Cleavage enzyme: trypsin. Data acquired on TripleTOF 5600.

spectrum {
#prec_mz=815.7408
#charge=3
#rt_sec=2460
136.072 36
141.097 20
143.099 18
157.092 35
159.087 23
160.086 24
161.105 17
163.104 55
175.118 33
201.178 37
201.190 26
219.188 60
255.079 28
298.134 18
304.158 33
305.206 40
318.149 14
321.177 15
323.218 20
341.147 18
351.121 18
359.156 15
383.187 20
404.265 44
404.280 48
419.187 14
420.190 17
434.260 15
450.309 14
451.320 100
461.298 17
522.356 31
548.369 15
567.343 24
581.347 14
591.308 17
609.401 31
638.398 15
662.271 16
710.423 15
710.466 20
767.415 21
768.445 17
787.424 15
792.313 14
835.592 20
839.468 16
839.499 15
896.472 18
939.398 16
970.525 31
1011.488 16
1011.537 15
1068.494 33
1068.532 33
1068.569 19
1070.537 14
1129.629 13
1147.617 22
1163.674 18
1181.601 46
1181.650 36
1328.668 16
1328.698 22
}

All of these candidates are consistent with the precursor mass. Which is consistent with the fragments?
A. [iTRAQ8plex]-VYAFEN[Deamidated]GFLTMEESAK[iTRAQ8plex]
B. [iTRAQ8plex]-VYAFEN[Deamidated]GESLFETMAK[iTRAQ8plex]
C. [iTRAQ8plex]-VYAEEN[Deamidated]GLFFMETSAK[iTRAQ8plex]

[iTRAQ8plex]-VYAEEN[Deamidated]GLFFMETSAK[iTRAQ8plex], candidate C.

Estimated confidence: 99%
Peaks accounted for: y(1) at 451.320; y(2) at 522.356; y(4) at 710.423; y(5) at 839.468; y(6) at 970.525; b(1) at 404.280; b(2) at 567.343; b(4) at 767.415; b(5) at 896.472; b(6) at 1011.488; b(7) at 1068.532; b(8) at 1181.601; b(9) at 1328.668